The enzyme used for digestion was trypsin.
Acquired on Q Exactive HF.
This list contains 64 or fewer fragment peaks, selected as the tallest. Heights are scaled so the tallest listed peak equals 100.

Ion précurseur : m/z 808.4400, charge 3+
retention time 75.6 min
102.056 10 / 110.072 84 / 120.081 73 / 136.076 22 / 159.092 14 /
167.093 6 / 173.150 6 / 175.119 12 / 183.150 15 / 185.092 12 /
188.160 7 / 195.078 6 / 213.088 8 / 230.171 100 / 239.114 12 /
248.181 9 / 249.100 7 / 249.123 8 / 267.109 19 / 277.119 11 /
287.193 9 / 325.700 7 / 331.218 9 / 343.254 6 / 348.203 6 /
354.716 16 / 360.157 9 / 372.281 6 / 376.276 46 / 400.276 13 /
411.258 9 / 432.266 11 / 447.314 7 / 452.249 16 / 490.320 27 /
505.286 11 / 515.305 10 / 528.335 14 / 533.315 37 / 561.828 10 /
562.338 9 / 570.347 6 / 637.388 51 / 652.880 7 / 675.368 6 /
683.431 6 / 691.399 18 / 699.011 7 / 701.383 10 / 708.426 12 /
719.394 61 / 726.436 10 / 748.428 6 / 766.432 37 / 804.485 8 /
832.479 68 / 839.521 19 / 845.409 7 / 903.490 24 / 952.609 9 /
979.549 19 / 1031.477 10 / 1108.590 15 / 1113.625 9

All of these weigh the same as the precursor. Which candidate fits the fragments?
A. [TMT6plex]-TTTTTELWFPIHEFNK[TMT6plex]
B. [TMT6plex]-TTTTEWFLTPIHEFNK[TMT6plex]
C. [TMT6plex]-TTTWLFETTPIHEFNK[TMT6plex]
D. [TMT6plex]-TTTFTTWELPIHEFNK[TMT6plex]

[TMT6plex]-TTTWLFETTPIHEFNK[TMT6plex], candidate C.

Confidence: near certain, 99%
Peak annotations: 376.276 = y1, 490.320 = y2, 637.388 = y3, 766.432 = y4, 903.490 = y5, 452.249 = y5++, 1113.625 = y7, 331.218 = b1, 432.266 = b2, 533.315 = b3, 719.394 = b4, 832.479 = b5, 979.549 = b6, 1108.590 = b7, 748.428 = y4-H2O, 515.305 = b3-H2O, 701.383 = b4-H2O, 691.399 = a4, 804.485 = a5, 239.114 = internal-HE-CO, 249.100 = internal-HE-H2O, 249.123 = internal-FE-CO, 267.109 = internal-HE, 277.119 = internal-FE, 348.203 = internal-PIH, 102.056 = E immonium, 110.072 = H immonium, 120.081 = F immonium, 159.092 = W immonium, 230.171 = tag ion